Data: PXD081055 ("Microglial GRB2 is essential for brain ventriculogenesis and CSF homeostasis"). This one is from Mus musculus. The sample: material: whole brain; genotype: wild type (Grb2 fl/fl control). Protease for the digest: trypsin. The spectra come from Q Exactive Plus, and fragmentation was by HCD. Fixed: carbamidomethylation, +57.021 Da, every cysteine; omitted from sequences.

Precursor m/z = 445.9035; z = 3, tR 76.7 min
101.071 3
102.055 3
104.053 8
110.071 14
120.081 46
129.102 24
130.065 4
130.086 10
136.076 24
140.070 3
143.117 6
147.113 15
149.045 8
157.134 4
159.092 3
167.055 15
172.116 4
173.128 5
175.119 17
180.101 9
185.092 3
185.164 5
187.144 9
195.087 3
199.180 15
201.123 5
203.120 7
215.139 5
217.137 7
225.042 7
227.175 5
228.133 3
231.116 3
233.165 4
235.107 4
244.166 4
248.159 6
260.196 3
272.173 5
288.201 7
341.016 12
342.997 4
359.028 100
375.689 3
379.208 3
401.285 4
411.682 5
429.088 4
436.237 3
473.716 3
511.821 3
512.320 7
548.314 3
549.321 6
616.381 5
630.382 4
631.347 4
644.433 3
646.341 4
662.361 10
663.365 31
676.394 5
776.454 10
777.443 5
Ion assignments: 147.11 -> y1 +K, 244.17 -> y2 +P, 227.18 -> b2 +IL, 662.36 -> b6, 129.10 -> y1-H2O, 130.09 -> y1-NH3, 199.18 -> a2, 104.05 -> Imm-M, 120.08 -> Imm-F
Possible identities: {"ILNSFSVM[Oxidation]PSPK": 0.90}
Calculated mass: 1334.6904 Da; Matched intensity: 24%; Backbone bonds with an ion: 4 of 11; Neutral mass: 1334.689 Da